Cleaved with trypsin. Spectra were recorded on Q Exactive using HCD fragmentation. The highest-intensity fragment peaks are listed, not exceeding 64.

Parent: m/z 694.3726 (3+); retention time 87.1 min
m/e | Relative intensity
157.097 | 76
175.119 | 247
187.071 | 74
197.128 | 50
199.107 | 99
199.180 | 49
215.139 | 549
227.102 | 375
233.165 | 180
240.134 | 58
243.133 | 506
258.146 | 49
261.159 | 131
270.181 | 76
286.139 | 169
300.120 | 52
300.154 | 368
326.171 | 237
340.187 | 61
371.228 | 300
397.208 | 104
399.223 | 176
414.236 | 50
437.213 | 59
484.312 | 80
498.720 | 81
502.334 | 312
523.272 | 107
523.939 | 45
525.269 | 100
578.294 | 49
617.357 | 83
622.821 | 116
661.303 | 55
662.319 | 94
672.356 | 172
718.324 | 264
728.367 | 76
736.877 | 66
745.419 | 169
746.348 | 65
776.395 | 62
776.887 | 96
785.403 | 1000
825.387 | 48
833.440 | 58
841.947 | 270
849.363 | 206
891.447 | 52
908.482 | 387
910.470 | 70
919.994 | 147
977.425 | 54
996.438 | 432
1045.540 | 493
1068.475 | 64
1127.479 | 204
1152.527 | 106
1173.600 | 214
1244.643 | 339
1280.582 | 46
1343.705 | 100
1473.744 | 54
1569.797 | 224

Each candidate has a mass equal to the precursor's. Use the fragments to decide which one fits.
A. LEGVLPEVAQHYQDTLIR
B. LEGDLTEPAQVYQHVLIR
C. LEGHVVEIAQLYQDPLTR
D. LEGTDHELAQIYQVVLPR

A: LEGVLPEVAQHYQDTLIR. Per candidate, the matched b and y ions number 20 for A, 4 for B, 5 for C and 4 for D.

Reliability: 0.99
Annotated peaks:
ion	m/z
y_1	175.12
y_4	502.33
y_5	617.36
y_6	745.42
y_7	908.48
y_8	1045.54
y_8++	523.27
y_9	1173.60
y_10	1244.64
y_10++	622.82
y_11	1343.71
y_11++	672.36
y_12++	736.88
y_13	1569.80
y_13++	785.40
y_14++	841.95
y_16++	919.99
b_2	243.13
b_3	300.15
b_4	399.22
y_9-H2O++	578.29
y_12-NH3++	728.37
y_13-H2O++	776.40
y_13-NH3++	776.89
a_2	215.14
a_4	371.23
GV internal	157.10
EG internal	187.07
PE-CO internal	199.11
PE internal	227.10
GVL internal	270.18
EGV internal	286.14
PEV internal	326.17
LPE internal	340.19
PEVA internal	397.21
PEVAQ internal	525.27